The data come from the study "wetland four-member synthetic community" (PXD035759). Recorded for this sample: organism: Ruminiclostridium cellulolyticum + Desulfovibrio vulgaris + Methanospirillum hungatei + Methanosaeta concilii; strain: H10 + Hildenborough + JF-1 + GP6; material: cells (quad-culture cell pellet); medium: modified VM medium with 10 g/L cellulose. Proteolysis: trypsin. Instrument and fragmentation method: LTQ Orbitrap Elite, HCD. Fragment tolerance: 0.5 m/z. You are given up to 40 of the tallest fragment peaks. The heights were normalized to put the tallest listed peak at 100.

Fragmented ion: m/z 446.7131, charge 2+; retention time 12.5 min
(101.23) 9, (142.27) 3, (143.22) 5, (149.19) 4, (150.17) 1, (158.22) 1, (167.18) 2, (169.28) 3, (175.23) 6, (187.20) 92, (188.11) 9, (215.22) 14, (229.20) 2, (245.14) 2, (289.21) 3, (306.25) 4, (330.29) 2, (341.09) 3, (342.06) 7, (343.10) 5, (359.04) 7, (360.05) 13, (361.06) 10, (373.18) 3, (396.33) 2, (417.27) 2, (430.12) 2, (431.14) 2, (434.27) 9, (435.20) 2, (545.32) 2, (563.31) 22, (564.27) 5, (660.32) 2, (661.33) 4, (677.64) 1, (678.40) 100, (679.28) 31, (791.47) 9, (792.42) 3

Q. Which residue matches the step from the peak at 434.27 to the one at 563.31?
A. Spacing 129.04 -> glutamate (E), residue mass 129.04.

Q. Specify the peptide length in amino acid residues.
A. 7 residues long.

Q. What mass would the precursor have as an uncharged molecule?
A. 891.412 Da; that is (m/z − 1.00728) times 2.

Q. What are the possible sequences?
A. TLDEQMR - 99%

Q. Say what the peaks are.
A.
ion	m/z
y1	175.23
a2	187.20
b2	215.22
y2-NH3	289.21
y2	306.25
b3	330.29
y3-NH3	417.27
y3	434.27
y3+i	435.20
y4-H2O	545.32
y4	563.31
y4+i	564.27
y5-H2O	660.32
y5-NH3	661.33
y5	678.40
y5+i	679.28
y6	791.47
y6+i	792.42